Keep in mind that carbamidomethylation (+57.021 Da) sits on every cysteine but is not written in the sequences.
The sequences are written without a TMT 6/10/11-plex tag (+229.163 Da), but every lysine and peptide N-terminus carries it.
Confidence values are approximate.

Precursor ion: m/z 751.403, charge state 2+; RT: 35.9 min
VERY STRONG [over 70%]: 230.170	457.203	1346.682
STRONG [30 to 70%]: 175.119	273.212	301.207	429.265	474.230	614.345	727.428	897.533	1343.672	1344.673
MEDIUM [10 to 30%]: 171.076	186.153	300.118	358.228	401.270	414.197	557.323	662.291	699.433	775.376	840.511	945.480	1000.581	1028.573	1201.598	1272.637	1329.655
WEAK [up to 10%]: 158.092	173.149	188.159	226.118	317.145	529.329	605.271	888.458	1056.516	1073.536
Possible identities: {"AGAQGLIGMP[+15.9949]GER": "near certain"}
Mods: oxidation on P10 | Monoisotopic mass: 1500.7922 Da | Precursor neutral mass: 1500.791 Da | Order not shown by the fragments: P10-E12
Peak assignments: 175.119 = y1; 474.230 = y4; 605.271 = y5; 662.291 = y6; 775.376 = y7; 888.458 = y8; 945.480 = y9; 1073.536 = y10; 1201.598 = y12; 301.207 = b1; 358.228 = b2; 429.265 = b3; 557.323 = b4; 614.345 = b5; 727.428 = b6; 840.511 = b7; 897.533 = b8; 1028.573 = b9; 158.092 = y1-NH3; 457.203 = y4-NH3; 1056.516 = y10-NH3; 273.212 = a1; 401.270 = a3; 529.329 = a4; 699.433 = a6; 1000.581 = a9; 171.076 = internal P[+15.9949]G; 300.118 = internal P[+15.9949]GE; 230.170 = intact tag

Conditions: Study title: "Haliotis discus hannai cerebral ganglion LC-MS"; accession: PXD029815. The sample analysed here came from Haliotis discus hannai. The sample: run type: fraction series; material: cerebral ganglion; time of day: 00:00 (group D) and 12:00 (group L) mixed in TMT set. The protein sample was treated with trypsin for digestion. Mass spectrometer LTQ FT, fragmentation HCD.